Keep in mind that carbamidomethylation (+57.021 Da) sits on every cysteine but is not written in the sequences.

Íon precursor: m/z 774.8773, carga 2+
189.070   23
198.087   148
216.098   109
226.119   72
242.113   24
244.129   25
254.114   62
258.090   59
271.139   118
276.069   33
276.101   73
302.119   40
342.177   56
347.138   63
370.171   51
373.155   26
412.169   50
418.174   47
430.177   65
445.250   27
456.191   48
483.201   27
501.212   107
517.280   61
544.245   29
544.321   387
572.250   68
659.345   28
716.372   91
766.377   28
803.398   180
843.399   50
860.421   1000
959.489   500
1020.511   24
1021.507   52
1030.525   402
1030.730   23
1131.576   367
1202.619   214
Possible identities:
* ASGMATAVGSGDVQAAR | near certain, 99%
Modified residues: none; Chemical formula: C61H105N21O24S; Calculated monoisotopic mass: 1547.7362 Da; Precursor error: +2.5 ppm; Cleavages seen: 11 of 16; Source protein: Uncharacterized protein (LMXM_07_0220, E9AL32); Protein positions: 184-200
Ion assignments:
189.070   23 (internal GM)
198.087   148 (b3-H2O+)
216.098   109 (b3+)
226.119   72 (internal ATA-H2O)
242.113   24 (?)
244.129   25 (internal ATA)
254.114   62 (?)
258.090   59 (internal SGM-H2O)
271.139   118 (internal QAA)
276.069   33 (?)
276.101   73 (internal SGM)
302.119   40 (?)
342.177   56 (?)
347.138   63 (b4+)
370.171   51 (?)
373.155   26 (?)
412.169   50 (?)
418.174   47 (b5+)
430.177   65 (?)
445.250   27 (y4+)
456.191   48 (?)
483.201   27 (?)
501.212   107 (b6-H2O+)
517.280   61 (?)
544.245   29 (?)
544.321   387 (y5+)
572.250   68 (b7-H2O+)
659.345   28 (y6+)
716.372   91 (y7+)
766.377   28 (?)
803.398   180 (y8+)
843.399   50 (y9-NH3+)
860.421   1000 (y9+)
959.489   500 (y10+)
1020.511   24 (?)
1021.507   52 (?)
1030.525   402 (y11+)
1030.730   23 (?)
1131.576   367 (y12+)
1202.619   214 (y13+)

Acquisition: The sample analysed here came from Leishmania mexicana MHOM/GT/2001/U1103. Conditions of this sample: strain: MHOM/GT/2001/U1103 Cas9 T7; material: flagellar skeletons (axonemes) of promastigotes; genotype: parental (Cas9 T7); extract: detergent- and salt-insoluble flagellar skeleton fraction. For digestion, trypsin was used. Recorded with HCD fragmentation (instrument: Q Exactive).